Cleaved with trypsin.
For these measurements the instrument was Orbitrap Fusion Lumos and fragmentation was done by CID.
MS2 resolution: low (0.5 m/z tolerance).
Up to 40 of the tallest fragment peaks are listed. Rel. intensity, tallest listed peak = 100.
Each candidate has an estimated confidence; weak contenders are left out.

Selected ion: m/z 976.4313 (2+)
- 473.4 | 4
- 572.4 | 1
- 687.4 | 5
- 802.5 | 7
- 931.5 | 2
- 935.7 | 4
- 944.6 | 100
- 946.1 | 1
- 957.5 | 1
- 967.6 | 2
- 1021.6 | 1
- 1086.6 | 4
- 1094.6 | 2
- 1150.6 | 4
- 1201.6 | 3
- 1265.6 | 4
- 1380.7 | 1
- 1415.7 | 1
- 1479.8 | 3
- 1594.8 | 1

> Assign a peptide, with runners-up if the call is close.
[TMT6plex]-QDVDDEYSM[Oxidation]QYSAR
Confidence in the match: very high
Other contenders: none

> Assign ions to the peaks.
b2+	473.4
b3+	572.4
b4+	687.4
b5+	802.5
b6+	931.5
y8+	1021.6
b7+	1094.6
y9+	1150.6
y10+	1265.6
y12+	1479.8

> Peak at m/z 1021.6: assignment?
m/z 1021.6: y8+, the last 8 residues (YSMQYSAR), charge 1+.

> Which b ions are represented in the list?
b2, b3, b4, b5, b6 and b7.